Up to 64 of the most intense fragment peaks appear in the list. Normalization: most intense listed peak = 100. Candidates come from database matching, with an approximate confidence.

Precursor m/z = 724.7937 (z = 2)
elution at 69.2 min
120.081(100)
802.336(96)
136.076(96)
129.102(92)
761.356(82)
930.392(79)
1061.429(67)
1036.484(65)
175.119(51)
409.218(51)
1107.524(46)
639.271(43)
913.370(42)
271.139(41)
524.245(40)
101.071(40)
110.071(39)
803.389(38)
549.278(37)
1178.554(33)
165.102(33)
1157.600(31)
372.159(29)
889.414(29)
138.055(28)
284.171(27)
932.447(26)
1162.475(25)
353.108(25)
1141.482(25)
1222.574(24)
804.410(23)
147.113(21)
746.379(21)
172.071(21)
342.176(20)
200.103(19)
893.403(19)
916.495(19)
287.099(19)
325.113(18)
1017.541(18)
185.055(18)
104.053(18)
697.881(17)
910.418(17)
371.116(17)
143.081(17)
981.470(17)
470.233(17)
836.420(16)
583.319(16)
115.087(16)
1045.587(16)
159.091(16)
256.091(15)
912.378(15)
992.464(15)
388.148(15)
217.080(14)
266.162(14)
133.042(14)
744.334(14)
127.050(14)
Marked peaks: 175.119 y1, 409.218 y3, 524.245 y4, 639.271 y5, 802.336 y6, 930.392 y7, 1061.429 y8, 1162.475 y9, 172.071 b2, 287.099 b3, 388.148 b4, 912.378 y7-H2O, 913.370 y7-NH3, 371.116 b4-NH3, 101.071 imm Q, 104.053 imm M, 120.081 imm F, 136.076 imm Y
Interpretation: GNDTMQYDDFSR
Est. probability: 0.99
Theoretical neutral mass: 1447.5674 Da | Precursor mass error: +3.8 ppm | Cleavages seen: 9 of 11 | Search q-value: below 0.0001 | Stretches of unproven order: G1-N2, F10-S11

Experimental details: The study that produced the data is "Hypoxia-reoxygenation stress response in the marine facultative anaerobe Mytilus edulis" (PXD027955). Sample species: Mytilus edulis. Proteins were digested with trypsin. For these measurements the instrument was Q Exactive.